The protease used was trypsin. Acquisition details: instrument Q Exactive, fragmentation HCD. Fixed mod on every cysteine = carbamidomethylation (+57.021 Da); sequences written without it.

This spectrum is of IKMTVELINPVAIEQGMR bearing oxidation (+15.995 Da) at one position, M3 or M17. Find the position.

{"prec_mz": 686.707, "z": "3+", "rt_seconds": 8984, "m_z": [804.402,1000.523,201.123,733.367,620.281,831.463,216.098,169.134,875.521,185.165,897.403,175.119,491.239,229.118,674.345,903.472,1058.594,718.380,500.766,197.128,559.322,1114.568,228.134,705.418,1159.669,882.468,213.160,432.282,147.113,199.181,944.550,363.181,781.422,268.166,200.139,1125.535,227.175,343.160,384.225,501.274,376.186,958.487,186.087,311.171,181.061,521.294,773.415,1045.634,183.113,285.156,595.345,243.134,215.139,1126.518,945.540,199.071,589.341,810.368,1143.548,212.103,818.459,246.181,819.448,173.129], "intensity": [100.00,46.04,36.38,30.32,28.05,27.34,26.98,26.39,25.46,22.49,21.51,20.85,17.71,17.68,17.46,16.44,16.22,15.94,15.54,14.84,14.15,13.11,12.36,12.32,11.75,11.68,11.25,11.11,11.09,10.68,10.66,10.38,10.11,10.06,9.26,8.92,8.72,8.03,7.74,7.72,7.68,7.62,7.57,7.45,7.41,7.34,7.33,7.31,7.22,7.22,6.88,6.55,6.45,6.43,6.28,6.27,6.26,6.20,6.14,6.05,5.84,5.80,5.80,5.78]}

Site assignment: M3 (IKM(ox)TVELINPVAIEQGMR). The assignment to M3 agrees with y6 at 733.367, y7 at 804.402 and y9 at 1000.523, while the assignment to M17 does not.

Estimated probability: 0.99
Annotated peaks:
804.402  y7
1000.523  y9
201.123  int TV
733.367  y6
620.281  y5
831.463  b7
169.134  int PV-CO
175.119  y1
491.239  y4
229.118  int VE
903.472  y8
1058.594  b9
718.380  b6
500.766  y9++
197.128  int PV
1114.568  y10
228.134  int IN
199.181  int LI-CO
944.550  b8
363.181  y3
268.166  int PVA
200.139  int IN-CO
227.175  int LI
186.087  int QG
311.171  int NPV
183.113  int TV-H2O
243.134  int EL
215.139  int EL-CO
589.341  b5
212.103  int NP
173.129  int TV-CO